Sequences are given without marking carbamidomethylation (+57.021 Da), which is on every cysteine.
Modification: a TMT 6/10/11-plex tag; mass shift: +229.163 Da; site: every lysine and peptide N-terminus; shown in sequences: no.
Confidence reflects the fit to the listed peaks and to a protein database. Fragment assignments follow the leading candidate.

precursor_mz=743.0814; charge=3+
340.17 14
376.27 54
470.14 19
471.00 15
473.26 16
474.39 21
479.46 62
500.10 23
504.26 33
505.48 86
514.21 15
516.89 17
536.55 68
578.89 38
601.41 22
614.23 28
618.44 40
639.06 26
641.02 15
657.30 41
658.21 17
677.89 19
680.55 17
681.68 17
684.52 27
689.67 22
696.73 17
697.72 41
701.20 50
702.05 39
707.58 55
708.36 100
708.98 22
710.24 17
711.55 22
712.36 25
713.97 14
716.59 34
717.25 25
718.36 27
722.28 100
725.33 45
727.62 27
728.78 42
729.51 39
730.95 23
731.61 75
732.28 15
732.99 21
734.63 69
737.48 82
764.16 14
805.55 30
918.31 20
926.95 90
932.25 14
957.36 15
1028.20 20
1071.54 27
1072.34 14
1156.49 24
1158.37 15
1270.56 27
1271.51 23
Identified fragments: 926.95 = b15++; 505.48 = b8-H2O++; 479.46 = y6++; 376.27 = y1; 657.30 = b4; 618.44 = y3; 578.89 = b9++; 504.26 = y2; 805.55 = b13++; 1270.56 = b10; 1071.54 = y7; 684.52 = b11++; 1156.49 = b9; 1271.51 = b10 isotope; 658.21 = b4 isotope; 514.21 = b8++; 957.36 = y6
Ranked matches: {"IVSQPSSVENPLENQK": 0.90}
Mods: only the fixed ones; Formula: C91[13C]8H165N23[15N]2O32; Share of listed intensity explained: 30%; Bond coverage: 8 of 15; Protein: MKIAA1702 protein (Zfp451, Q80TA4); Protein positions: 111-126; Organism: Mus musculus; Residues the ladder does not order: I1-Q4, P5-V8, L12-E13

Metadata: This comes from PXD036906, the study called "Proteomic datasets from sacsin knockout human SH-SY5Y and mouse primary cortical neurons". Taxon: Mus musculus. Enzymatic digestion was performed using trypsin. Tandem mass spectra were obtained by CID. MS2 resolution: low (0.5 m/z tolerance).